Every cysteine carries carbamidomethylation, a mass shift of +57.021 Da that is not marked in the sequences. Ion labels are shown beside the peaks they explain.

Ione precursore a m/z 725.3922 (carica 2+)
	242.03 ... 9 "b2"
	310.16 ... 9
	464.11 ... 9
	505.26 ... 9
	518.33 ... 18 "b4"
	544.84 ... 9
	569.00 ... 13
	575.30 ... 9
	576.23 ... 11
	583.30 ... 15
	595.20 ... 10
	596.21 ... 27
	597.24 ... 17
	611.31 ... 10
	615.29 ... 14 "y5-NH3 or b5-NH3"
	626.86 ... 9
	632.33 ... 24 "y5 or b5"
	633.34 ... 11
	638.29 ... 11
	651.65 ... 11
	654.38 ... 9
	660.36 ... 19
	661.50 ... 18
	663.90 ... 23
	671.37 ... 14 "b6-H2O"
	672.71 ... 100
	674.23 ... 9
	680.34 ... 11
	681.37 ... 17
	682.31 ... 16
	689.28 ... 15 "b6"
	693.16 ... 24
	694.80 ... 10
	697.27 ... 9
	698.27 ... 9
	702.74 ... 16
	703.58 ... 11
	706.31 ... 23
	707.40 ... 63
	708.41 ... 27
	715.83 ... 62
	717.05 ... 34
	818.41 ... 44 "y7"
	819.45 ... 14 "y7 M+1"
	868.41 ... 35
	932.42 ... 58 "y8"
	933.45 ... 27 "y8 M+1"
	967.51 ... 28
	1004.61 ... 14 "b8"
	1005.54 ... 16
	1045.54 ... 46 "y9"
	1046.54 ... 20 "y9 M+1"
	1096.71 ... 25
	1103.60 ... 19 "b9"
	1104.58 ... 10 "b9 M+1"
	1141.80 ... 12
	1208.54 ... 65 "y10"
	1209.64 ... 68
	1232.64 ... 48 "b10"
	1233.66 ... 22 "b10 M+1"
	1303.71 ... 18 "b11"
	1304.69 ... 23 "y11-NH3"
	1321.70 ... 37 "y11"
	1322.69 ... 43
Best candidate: KLYINGEWVEAK
Estimated probability: 0.99
Mods: none; Formula: C68H104N16O19; Monoisotopic mass: 1448.7664 Da; Precursor mass error: +2.4 ppm; Cleavages seen: 10 of 11; Protein match: Acyl-CoA reductase-like NAD-dependent aldehyde dehydrogenase (HNR31_002933, A0A7V9Z8R0); Species: Thermaerobacillus caldiproteolyticus; Precursor neutral mass: 1448.770 Da; Order not fixed by the main ion series: E7-W8

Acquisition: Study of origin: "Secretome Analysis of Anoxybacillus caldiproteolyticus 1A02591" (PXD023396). Sample origin: Thermaerobacillus caldiproteolyticus. Recorded for this sample: strain: 1A02591; material: culture supernatant (secretome); medium: casein medium (0.3% casein, 0.2% yeast extract, artificial seawater, pH 7.5); time: 12 h growth at 55°C; extract: TCA/acetone precipitated proteins, trypsin digest; genome: JAEILW000000000. The protease used was trypsin. MS2 spectra: CID, acquired on LTQ Orbitrap Elite. Fragment masses are of low resolution, good to about 0.5 m/z.